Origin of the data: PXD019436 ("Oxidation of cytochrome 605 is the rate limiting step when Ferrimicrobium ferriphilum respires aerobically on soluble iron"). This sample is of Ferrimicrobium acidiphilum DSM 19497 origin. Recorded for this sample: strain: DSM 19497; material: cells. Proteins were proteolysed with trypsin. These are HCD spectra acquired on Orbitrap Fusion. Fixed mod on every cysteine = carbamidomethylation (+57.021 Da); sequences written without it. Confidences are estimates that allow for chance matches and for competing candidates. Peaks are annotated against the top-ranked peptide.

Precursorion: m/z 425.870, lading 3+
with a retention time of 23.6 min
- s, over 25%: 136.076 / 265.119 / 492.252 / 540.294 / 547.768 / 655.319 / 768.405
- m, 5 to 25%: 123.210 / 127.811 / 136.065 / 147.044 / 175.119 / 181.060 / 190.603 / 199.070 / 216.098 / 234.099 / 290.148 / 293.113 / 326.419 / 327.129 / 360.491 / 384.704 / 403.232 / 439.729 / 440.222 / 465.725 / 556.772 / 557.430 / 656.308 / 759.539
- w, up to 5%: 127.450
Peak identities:
136.076	imm. Y
655.319	y5
265.119	a2
768.405	y6
547.768	y9-H2O 2+
492.252	y8 2+
540.294	y4
216.098	internal SQ
175.119	y1
440.222	y7-NH3 2+
403.232	y3
556.772	y9 2+
384.704	y6 2+
293.113	b2
439.729	y7-H2O 2+
290.148	y2
Possible peptides: {"YESQLDHLDR": "99%"}
Modifications: none
Matched intensity: 77%
Species: Ferrimicrobium acidiphilum
Observed mass: 1274.588 Da
Specificity: one end was not made by the enzyme